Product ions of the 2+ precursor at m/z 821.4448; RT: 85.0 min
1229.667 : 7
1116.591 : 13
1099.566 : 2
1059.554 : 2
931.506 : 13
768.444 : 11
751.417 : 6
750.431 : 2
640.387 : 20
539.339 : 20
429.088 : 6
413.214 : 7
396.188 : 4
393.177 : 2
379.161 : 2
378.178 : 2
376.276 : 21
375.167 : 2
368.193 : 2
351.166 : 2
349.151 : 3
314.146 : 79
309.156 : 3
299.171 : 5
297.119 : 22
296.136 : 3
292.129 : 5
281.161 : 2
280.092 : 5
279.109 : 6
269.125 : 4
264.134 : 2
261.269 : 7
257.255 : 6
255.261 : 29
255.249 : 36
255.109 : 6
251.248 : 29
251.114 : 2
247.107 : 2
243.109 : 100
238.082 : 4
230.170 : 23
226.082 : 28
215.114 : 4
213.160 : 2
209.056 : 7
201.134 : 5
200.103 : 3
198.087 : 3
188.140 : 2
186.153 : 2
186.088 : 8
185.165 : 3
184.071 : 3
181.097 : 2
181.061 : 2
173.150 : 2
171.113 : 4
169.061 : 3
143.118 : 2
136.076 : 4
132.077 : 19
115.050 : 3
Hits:
  NQAVIGQYQTYK(tmt) - firm, 99%
PTMs: a TMT 6/10/11-plex tag on K12
Calculated mass: 1640.8725 Da
Precursor mass error: +1.5 ppm
Explained intensity: 67%
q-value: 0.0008
Precursor neutral mass: 1640.875 Da
Order not fixed by the main ion series: N1-Q2, G6-Q7
Peaks accounted for:
* 136.076 = immonium Y
* 143.118 = internal AV-CO
* 171.113 = internal AV
* 185.165 = internal VI-CO
* 186.088 = internal GQ
* 200.103 = internal QA
* 213.160 = internal VI
* 215.114 = a2
* 226.082 = b2-NH3
* 230.170 = tag ion
* 243.109 = b2
* 264.134 = internal QY-CO
* 292.129 = internal QY
* 296.136 = b3-H2O
* 297.119 = b3-NH3
* 299.171 = internal QAV
* 314.146 = b3
* 349.151 = internal GQY
* 375.167 = internal YQT-H2O
* 376.276 = y1
* 393.177 = internal YQT
* 396.188 = b4-NH3
* 413.214 = b4
* 539.339 = y2
* 640.387 = y3
* 750.431 = y4-H2O
* 751.417 = y4-NH3
* 768.444 = y4
* 931.506 = y5
* 1099.566 = y7-NH3
* 1116.591 = y7
* 1229.667 = y8

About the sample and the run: Sample: Cyprinodon variegatus. Recorded for this sample: run type: fraction series; material: liver; sex: male; TMT mix: 5 ethinyl estradiol 100 ng/L pools and 5 solvent control (DMSO) pools; time: 7 days exposure. The digest was prepared with trypsin. The experiment used LTQ Orbitrap Elite as its mass spectrometer.